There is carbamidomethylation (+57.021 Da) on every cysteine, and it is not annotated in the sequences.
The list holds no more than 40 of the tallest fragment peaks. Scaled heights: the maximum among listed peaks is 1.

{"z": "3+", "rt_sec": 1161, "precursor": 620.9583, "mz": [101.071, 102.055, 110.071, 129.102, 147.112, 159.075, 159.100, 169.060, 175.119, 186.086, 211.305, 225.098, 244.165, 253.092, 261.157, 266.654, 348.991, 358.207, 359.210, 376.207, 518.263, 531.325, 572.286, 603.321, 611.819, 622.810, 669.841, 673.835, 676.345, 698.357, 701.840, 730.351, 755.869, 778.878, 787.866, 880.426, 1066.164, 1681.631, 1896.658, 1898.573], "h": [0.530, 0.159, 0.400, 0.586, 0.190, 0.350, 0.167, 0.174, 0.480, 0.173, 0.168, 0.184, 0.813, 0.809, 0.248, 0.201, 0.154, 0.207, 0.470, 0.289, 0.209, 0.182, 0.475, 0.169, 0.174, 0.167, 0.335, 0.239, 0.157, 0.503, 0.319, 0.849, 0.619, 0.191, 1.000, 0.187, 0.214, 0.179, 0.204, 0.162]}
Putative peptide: TGQDGGTTPRPSAAGGGAM(+15.99)R - 90%
PTMs: oxidation on M19
Molecular formula: C72H121N27O29S
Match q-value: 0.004
Precursor neutral mass: 1859.853 Da
Residues the ladder does not order: T1-G2, G6-T7, P9-M19
Peaks accounted for: Imm-Q (101.071), b2 (159.075), y1 (175.119), AGG internal (186.086), y12 2+ (572.286), y13 2+ (622.810), y15-CH4SO 2+ (669.841), y16-CH4SO 2+ (698.357), y15 2+ (701.840), y16 2+ (730.351), y17-CH4SO 2+ (755.869), y17 2+ (787.866)

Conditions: The biological source of the sample is Marchantia polymorpha. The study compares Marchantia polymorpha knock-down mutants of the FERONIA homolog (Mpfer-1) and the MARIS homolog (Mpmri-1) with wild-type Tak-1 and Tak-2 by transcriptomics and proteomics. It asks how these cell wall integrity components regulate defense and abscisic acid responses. Sample details: run type: fraction series; material: thallus with rhizoids; pooled conditions: Tak-1, Tak-2, Mpfer-1, Mpmri-1; extract: strong cation exchange fractionation; fraction: SCX fraction 7. Proteins were cut into peptides with trypsin. Fragmentation: HCD; instrument: Q Exactive Plus.